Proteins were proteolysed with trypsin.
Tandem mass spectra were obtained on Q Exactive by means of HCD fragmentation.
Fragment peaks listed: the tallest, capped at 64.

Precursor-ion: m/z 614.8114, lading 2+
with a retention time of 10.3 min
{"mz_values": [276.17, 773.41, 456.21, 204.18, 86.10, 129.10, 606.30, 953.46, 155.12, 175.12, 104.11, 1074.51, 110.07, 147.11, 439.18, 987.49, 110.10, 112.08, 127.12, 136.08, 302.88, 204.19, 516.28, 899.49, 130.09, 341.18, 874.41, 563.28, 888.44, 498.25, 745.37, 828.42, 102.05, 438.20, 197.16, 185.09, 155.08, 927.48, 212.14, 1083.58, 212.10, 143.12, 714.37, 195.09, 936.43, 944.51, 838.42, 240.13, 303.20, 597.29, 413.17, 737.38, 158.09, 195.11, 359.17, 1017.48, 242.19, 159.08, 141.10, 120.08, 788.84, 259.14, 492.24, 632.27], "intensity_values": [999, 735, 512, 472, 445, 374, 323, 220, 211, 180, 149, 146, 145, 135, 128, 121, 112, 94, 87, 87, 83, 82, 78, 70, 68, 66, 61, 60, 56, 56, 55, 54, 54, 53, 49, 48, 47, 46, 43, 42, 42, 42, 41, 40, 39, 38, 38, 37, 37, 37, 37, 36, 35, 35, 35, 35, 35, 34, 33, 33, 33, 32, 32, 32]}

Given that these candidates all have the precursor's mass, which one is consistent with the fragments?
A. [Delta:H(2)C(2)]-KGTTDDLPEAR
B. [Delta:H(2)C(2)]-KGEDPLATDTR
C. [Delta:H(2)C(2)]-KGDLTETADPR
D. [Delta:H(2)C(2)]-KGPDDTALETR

The answer is B, [Delta:H(2)C(2)]-KGEDPLATDTR.

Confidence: 90%
Assigned peaks:
ion	m/z
imm(L/I)	86.10
imm(E)	102.05
a1	127.12
b1	155.12
y1-NH3	158.09
y1	175.12
b2-NH3	195.11
b2	212.14
y2-NH3	259.14
y2	276.17
b3	341.18
b4-H2O	438.20
b4-NH3	439.18
b4	456.21
y4	492.24
int(PLATD)	498.25
y5	563.28
p-NH3^2	606.30
b7	737.38
y7	773.41
b8	838.42
y8	888.44
b9-NH3	936.43
b9	953.46
y9	1017.48
y10	1074.51